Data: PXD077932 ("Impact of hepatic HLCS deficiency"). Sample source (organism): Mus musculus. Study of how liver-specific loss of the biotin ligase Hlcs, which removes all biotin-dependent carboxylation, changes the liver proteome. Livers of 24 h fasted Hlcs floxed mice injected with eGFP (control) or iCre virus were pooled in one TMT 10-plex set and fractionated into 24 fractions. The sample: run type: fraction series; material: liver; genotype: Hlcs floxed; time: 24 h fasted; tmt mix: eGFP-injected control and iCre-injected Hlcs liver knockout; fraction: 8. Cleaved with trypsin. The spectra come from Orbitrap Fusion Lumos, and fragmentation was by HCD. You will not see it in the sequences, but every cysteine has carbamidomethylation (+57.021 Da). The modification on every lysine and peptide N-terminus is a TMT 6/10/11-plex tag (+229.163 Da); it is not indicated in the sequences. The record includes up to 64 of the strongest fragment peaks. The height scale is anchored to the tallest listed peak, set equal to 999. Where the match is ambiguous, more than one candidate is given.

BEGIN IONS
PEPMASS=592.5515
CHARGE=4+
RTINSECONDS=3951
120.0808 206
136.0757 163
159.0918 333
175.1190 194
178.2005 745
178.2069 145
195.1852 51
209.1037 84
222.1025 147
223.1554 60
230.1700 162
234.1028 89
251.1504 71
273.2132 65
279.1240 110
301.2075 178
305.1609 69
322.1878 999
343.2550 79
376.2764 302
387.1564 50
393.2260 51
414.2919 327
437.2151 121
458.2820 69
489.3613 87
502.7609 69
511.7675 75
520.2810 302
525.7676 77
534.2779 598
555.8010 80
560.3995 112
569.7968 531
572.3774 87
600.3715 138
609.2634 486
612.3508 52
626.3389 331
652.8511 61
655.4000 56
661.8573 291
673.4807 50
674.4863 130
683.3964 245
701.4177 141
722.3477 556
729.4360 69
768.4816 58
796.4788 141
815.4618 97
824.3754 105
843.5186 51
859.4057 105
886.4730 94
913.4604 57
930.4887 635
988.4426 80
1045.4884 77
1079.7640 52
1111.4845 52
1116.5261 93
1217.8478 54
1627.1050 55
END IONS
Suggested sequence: ALWTNDHALAWHLGDDFR [0.99]
Elemental formula: C106[13C]4H156N29[15N]O29 | Calculated monoisotopic mass: 2366.1759 Da | Precursor mass error: +0.4 ppm | Species: Mus musculus
Annotated peaks: 120.0808 (Imm-F), 159.0918 (Imm-W), 175.1190 (y1), 209.1037 (HA internal), 223.1554 (HL-CO internal), 230.1700 (intact tag), 251.1504 (HL internal), 273.2132 (a1), 301.2075 (b1), 305.1609 (y2-NH3), 322.1878 (y2), 393.2260 (HALA internal), 414.2919 (b2), 437.2151 (y3), 525.7676 (b7-NH3++), 534.2779 (b7++), 569.7968 (b8++), 572.3774 (a3), 600.3715 (b3), 609.2634 (y5), 626.3389 (b9++), 652.8511 (b10-H2O++), 661.8573 (b10++), 701.4177 (b4), 722.3477 (y6), 815.4618 (b5), 859.4057 (y7), 913.4604 (b6-NH3), 930.4887 (b6), 1045.4884 (y8), 1116.5261 (y9)